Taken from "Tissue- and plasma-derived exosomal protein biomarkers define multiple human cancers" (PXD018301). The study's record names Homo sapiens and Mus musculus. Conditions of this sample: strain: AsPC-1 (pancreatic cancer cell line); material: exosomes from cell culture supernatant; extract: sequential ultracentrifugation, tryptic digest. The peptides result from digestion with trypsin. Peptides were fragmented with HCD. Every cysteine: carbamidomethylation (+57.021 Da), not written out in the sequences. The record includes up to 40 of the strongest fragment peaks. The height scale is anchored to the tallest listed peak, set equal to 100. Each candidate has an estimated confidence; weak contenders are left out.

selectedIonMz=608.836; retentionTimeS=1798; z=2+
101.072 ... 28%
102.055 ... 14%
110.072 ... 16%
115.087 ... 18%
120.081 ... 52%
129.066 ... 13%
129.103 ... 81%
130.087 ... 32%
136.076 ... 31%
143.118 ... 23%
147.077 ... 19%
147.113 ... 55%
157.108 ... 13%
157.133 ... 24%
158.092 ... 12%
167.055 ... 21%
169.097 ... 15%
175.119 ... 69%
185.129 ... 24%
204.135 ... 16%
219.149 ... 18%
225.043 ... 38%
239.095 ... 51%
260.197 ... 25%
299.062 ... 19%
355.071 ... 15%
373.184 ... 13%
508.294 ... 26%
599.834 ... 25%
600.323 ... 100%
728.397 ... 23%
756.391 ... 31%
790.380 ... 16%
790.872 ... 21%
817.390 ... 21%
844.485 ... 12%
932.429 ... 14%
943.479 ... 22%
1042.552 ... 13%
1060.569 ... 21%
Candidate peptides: {"RSEELLSQVR": "confident"}
Mods: none; Calculated monoisotopic mass: 1215.6571 Da; Explained intensity: 33%; Bond coverage: 5 of 9; Precursor neutral mass: 1215.657 Da
Peak annotations: Imm-Q at 101.07, Imm-E at 102.06, y1-H2O at 157.11, y1-NH3 at 158.09, y1 at 175.12, b3 at 373.18, p-H2O^2+ at 599.83, p-NH3^2+ at 600.32, b6 at 728.40, y7 at 844.49, b8 at 943.48, b9 at 1042.55, y9 at 1060.57